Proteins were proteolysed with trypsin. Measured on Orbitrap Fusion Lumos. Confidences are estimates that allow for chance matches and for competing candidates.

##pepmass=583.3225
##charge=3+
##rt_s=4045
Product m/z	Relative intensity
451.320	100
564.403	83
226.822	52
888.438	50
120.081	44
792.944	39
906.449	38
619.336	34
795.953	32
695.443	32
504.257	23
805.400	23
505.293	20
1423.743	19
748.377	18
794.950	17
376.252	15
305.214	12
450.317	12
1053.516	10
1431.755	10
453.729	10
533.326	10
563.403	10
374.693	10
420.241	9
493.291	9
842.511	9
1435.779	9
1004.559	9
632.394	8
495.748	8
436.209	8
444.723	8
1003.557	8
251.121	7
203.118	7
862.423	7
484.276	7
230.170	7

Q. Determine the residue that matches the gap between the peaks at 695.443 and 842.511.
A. The step is 147.068; phenylalanine (F) has residue mass 147.068 and matches it.

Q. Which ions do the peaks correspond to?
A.
451.320 y1 +K(tmtpro)
564.403 y2 +L
695.443 y3 +M
842.511 y4 +F
376.252 b1 +(tmtpro)-A
505.293 b2 +E
619.336 b3 +N
748.377 b4 +E
805.400 b5 +G
906.449 b6 +T
1053.516 b7 +F
888.438 b6-H2O
120.081 immonium F
305.214 tag ion

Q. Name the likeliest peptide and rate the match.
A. (tmtpro)-AENEGTFMLK(tmtpro)
Confidence: very high